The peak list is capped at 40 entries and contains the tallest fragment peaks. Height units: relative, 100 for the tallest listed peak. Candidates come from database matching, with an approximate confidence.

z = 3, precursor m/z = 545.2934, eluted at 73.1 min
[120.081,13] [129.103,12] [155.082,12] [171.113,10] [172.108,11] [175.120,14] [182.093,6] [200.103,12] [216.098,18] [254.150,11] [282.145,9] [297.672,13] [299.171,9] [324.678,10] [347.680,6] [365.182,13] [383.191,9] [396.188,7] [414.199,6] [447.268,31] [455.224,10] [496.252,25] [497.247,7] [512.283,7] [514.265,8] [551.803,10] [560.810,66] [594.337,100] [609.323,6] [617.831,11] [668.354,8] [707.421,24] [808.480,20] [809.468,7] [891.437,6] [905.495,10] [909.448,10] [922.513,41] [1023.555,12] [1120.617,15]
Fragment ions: 594.337 (y5), 560.810 (y10++), 922.513 (y8), 447.268 (y4), 496.252 (b5-H2O), 707.421 (y6), 216.098 (internal-TN), 1120.617 (y10), 175.120 (y1), 120.081 (immonium F), 297.672 (y5++), 1023.555 (y9), 200.103 (b2), 617.831 (y11++), 172.108 (a2), 909.448 (b9-H2O), 171.113 (internal-AV), 551.803 (y10-H2O++), 299.171 (b3), 282.145 (b3-NH3), 383.191 (b4-NH3), 514.265 (b5), 668.354 (y12++), 512.283 (y9++), 182.093 (b2-H2O), 414.199 (internal-TNPT), 609.323 (y11-NH3++)
Top hit: QAVTNPTNTIFGSKR
Certainty: confident, 99%
Modified residues: none | Formula: C70H116N22O23 | Error: +0.0 ppm | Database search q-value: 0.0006 | Measured neutral mass: 1632.858 Da | Order not shown by the fragments: Q1-A2, N8-T9, G12-K14

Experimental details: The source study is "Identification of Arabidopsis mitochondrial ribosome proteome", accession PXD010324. Sampled organism(s): Arabidopsis thaliana. Conditions of this sample: material: purified mitochondria from flowers; dose: 100 mM KCl. Protein digestion was performed with trypsin. For these measurements the instrument was Q Exactive.